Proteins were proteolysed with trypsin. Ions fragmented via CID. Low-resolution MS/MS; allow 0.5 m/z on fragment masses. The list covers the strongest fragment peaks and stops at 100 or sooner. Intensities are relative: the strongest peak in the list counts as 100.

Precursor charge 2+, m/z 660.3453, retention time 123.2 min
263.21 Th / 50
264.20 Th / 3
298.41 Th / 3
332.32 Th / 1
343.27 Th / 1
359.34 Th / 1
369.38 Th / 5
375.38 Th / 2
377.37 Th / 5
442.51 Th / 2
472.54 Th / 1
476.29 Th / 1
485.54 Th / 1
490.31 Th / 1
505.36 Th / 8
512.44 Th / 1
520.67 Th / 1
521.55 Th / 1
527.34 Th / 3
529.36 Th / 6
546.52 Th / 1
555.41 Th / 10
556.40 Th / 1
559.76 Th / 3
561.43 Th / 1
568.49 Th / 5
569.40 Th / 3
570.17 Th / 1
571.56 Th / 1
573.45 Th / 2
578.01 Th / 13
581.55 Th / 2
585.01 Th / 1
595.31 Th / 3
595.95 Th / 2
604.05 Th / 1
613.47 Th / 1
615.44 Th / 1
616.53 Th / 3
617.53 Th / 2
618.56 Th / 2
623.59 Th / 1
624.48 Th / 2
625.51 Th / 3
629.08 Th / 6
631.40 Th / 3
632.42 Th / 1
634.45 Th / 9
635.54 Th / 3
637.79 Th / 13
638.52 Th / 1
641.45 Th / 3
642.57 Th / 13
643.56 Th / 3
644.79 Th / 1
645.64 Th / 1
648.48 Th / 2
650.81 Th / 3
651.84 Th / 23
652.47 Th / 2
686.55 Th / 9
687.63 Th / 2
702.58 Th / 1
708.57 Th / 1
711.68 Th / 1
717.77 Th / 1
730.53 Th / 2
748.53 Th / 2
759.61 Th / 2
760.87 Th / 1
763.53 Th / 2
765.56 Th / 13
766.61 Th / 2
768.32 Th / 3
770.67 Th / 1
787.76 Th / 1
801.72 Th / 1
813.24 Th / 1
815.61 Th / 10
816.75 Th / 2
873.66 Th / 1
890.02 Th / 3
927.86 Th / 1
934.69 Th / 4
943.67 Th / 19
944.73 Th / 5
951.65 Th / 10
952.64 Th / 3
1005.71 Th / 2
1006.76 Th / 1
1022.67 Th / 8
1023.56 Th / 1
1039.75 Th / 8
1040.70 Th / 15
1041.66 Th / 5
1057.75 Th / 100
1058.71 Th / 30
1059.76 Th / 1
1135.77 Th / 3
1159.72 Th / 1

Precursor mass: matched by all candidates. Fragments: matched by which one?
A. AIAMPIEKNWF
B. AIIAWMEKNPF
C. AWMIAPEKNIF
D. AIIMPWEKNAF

Candidate B. b and y ions matched in the spectrum: 4 for A, 21 for B, 7 for C and 7 for D.

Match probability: 0.99
Peak labels:
263.21	y(2)
377.37	y(3)
505.36	y(4)
634.45	y(5)
765.56	y(6)
951.65	y(7)
1022.67	y(8)
1135.77	y(9)
568.49	y(9)(2+)
298.41	b(3)
369.38	b(4)
555.41	b(5)
686.55	b(6)
815.61	b(7)
943.67	b(8)
1057.75	b(9)
578.01	b(10)(2+)
1005.71	y(8)-17
1039.75	b(9)-18
1040.70	b(9)-17
556.40	b(5) isotope
635.54	y(5) isotope
687.63	b(6) isotope
766.61	y(6) isotope
816.75	b(7) isotope
944.73	b(8) isotope
952.64	y(7) isotope
1006.76	y(8)-17 isotope
1023.56	y(8) isotope
1041.66	b(9)-17 isotope
1058.71	b(9) isotope